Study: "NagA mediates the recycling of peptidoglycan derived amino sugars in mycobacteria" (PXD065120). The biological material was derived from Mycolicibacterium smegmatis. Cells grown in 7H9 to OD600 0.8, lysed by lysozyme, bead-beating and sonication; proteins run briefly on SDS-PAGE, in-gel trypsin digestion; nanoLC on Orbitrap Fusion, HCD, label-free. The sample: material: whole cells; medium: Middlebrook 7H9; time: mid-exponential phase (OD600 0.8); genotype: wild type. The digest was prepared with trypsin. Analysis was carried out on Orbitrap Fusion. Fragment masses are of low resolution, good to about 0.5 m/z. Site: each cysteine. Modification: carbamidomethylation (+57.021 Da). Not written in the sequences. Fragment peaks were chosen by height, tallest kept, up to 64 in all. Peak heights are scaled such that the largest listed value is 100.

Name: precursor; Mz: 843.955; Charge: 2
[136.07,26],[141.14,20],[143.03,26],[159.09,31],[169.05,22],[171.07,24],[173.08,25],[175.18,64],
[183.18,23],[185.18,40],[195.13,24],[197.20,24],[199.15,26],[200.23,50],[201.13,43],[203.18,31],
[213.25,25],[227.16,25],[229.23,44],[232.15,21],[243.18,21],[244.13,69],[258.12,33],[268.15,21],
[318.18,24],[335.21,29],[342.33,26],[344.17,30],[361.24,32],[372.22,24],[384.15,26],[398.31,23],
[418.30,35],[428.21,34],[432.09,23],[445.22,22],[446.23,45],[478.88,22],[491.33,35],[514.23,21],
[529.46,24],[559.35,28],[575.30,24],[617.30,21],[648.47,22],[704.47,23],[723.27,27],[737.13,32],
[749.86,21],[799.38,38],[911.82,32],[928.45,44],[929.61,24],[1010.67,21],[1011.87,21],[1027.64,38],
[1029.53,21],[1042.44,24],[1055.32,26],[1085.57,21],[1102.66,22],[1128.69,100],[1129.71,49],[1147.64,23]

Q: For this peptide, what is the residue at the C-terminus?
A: Residue: arginine (R).

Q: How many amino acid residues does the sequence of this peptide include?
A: It has 15 residues.

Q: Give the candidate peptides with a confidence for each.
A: TTDQITVEQLLVNGR
P(correct): 99%
Runners-up: none found

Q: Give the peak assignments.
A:
y2	232.15
y4	445.22
y7	799.38
y8	928.45
y9	1027.64
y10	1128.69
b2	203.18
b3	318.18
b4	446.23
b5	559.35
b2-H2O	185.18
b4-H2O	428.21
y1 or a2	175.18
y8 M+1	929.61

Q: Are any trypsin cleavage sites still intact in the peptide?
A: Count: 0.

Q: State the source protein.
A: Aldehyde Dehydrogenase (MSMEI_6692, I7FVX0), residues 2 to 16.